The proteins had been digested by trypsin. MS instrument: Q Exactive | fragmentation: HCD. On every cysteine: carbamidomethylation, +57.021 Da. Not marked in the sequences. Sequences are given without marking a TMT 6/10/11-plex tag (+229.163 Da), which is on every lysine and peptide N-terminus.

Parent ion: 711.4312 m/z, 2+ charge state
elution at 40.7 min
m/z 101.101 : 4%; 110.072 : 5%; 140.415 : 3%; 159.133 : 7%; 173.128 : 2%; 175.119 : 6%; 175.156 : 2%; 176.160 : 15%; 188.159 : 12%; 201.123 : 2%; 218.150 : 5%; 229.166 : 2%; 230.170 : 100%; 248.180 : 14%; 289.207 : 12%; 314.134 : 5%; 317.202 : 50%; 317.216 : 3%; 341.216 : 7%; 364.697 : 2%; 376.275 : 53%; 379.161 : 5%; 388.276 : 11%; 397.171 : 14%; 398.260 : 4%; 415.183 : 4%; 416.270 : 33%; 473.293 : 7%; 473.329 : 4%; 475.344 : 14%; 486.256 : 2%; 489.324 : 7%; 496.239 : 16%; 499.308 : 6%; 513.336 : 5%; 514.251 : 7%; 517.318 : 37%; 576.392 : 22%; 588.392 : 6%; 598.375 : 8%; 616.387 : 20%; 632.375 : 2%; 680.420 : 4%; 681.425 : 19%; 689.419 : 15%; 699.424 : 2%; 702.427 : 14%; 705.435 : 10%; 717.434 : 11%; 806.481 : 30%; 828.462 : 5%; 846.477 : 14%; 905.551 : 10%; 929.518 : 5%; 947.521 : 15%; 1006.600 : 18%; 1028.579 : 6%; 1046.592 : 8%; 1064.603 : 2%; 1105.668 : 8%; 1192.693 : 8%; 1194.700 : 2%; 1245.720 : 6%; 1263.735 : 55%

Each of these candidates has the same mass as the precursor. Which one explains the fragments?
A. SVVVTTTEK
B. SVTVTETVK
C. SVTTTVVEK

B, namely SVTVTETVK.

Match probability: 0.99
Annotation:
* 230.170 = cleaved tag
* 376.275 = y1
* 317.202 = b1
* 517.318 = b3
* 416.270 = b2
* 806.481 = y5
* 576.392 = y3
* 616.387 = b4
* 1006.600 = y7
* 947.521 = b7
* 475.344 = y2
* 702.427 = precursor-H2O^2+
* 846.477 = b6
* 289.207 = a1
* 717.434 = b5
* 388.276 = a2
* 905.551 = y6
* 705.435 = y4
* 1105.668 = y8
* 1046.592 = b8
* 598.375 = b4-H2O
* 489.324 = a3
* 588.392 = a4
* 1028.579 = b8-H2O
* 499.308 = b3-H2O
* 929.518 = b7-H2O
* 828.462 = b6-H2O
* 398.260 = b2-H2O
* 201.123 = internal VT
* 699.424 = b5-H2O
* 173.128 = internal VT-CO